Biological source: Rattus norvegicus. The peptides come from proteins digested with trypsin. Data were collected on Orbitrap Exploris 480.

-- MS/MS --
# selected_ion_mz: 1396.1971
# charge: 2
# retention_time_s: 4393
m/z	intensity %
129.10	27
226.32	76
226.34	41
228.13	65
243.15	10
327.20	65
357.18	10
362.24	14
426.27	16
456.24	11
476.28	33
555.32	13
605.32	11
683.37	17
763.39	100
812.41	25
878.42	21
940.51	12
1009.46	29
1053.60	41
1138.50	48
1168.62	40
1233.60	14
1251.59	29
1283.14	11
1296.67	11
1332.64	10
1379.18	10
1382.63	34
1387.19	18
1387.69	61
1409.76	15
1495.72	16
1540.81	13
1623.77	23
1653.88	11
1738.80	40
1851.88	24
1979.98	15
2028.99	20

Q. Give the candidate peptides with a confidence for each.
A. LNVVEQEKIDQLMIEMDGTENKSK (prob. 0.99)

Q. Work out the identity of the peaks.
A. {"y1-H2O": 129.10, "b2": 228.13, "NK internal": 243.15, "b3": 327.20, "VEQ internal": 357.18, "y3": 362.24, "b4": 426.27, "VVEQ internal": 456.24, "y4": 476.28, "b5": 555.32, "y5": 605.32, "b6": 683.37, "y7": 763.39, "b7": 812.41, "y8": 878.42, "b8": 940.51, "y9": 1009.46, "b9": 1053.60, "y10": 1138.50, "b10": 1168.62, "y11": 1251.59, "b11": 1296.67, "y12": 1382.63, "parent-H2O++": 1387.19, "parent-NH3++": 1387.69, "b12": 1409.76, "y13": 1495.72, "b13": 1540.81, "y14": 1623.77, "b14": 1653.88, "y15": 1738.80, "y16": 1851.88, "y17": 1979.98, "b17": 2028.99}

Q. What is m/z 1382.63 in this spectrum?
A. At m/z 1382.63 the ion is y12, which denotes the last 12 residues (MIEMDGTENKSK), charge 1+.

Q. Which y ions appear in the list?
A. y3, y4, y5, y7, y8, y9, y10, y11, y12, y13, y14, y15, y16 and y17.

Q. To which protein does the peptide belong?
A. Alpha-enolase (Eno1, P04764), residues 82 to 105; it is shared, with other genes numbering 4.